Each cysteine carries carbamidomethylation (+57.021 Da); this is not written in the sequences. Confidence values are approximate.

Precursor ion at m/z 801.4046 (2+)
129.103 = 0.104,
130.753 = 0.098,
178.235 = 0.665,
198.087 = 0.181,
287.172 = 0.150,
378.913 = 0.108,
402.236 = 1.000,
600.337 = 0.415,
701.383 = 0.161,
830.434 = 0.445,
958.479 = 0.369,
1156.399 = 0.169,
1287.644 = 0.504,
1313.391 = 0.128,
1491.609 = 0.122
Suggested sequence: GTGVDTIQETPTPGTK (90%)
Molecular formula: C67H112N18O27
Mass error: +0.1 ppm
Share of listed intensity explained: 72%
Cleavages seen: 6 of 15
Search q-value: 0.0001
Order not shown by the fragments: G1-V4, D5-I7, P11-T12, P13-K16
Fragment annotation:
y(4)	402.236
y(12)	1287.644
y(8)	830.434
y(6)	600.337
y(9)	958.479
b(3)-H2O	198.087
y(7)	701.383
y(3)-H2O	287.172
y(1)-H2O	129.103

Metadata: Species listed for the study: Spodoptera frugiperda and Trichoplusia ni. Sample conditions: strain: High Five; material: cells; extract: tryptic peptides, high pH reversed-phase prefractionated; method: MaxQuant Andromeda peak list, HCD FTMS. The proteins were cleaved with trypsin. Note that fragments of known charge are reported as if singly charged.